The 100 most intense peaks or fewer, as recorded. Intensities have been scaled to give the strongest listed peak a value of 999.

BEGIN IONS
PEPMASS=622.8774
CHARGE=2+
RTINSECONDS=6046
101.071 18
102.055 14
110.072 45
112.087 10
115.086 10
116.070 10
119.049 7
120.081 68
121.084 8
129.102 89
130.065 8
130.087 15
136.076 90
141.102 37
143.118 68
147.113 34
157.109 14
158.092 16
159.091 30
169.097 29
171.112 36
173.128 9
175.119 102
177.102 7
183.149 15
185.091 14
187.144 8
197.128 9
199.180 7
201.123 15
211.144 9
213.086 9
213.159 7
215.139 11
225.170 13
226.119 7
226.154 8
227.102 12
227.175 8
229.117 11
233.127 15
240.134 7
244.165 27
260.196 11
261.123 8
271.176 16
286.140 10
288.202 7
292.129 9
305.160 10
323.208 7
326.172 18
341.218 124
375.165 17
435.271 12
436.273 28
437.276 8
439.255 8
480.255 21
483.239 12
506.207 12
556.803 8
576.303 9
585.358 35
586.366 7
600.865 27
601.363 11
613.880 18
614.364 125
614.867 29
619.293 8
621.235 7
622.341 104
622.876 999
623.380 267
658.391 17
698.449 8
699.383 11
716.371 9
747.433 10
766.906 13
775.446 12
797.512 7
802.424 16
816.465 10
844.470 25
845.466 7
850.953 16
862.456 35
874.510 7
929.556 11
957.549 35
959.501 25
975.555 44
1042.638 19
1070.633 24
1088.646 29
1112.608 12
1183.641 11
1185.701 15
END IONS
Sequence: RLTVSTWLLR - high
Monoisotopic mass: 1243.7401 Da | Cleavages seen: 8 of 9 | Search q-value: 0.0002 | Taxon: Mus musculus | Neutral mass: 1243.740 Da
Identified fragments: 622.88 (precursor^2+), 623.38 (precursor^2+ isotope), 614.36 (precursor-17^2+), 175.12 (y1), 975.56 (y8), 957.55 (b8), 159.09 (imm W), 1088.65 (y9), 614.87 (precursor-17^2+ isotope), 844.47 (b7), 1070.63 (b9), 1042.64 (a9), 375.17 (int STW), 658.39 (b6), 271.18 (y2-17), 158.09 (y1-17), 157.11 (y1-18), 775.45 (y6), 929.56 (a8), 112.09 (imm R-17), 874.51 (y7), 845.47 (b7 isotope), 288.20 (y2)

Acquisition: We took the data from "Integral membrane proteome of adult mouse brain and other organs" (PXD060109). Species sampled: Mus musculus. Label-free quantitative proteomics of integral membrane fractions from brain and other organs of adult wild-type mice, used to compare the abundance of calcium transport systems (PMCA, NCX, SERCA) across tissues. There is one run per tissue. Recorded for this sample: genotype: wild type; material: bladder; extract: integral membrane fraction (carbonate-extracted); time: adult. Digestion: trypsin.